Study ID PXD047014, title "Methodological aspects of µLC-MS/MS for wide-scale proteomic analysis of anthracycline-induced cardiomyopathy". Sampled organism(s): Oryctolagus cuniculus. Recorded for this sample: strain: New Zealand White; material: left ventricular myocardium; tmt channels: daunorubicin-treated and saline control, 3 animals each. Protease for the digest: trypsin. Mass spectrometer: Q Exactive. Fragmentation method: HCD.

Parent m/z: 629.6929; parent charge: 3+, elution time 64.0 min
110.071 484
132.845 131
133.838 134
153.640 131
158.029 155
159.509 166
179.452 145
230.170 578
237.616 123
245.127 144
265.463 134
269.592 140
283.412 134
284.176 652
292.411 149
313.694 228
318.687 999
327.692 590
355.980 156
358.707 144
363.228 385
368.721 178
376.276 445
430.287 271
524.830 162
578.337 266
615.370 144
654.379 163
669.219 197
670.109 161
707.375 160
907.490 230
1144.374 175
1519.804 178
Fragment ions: [(318.687, "b4-H2O^2+"), (284.176, "b3^2+"), (327.692, "b4^2+"), (230.170, "intact tag"), (110.071, "imm. H"), (376.276, "y1"), (430.287, "b2"), (578.337, "y3"), (907.490, "y6"), (654.379, "b4"), (707.375, "y4")]
Top candidate: (+229.16)-SLHSVVQSLESDK(+229.16) [almost certain]
Modifications: a TMT 6/10/11-plex tag on the N-terminus and a TMT 6/10/11-plex tag on K13 | Explained intensity: 56% | Bonds covered: 7 of 12 | Source protein: CAP-Gly domain containing linker protein 1 (CLIP1, A0A5F9CSU4) | Location: 1295-1307 | Precursor neutral mass: 1886.057 Da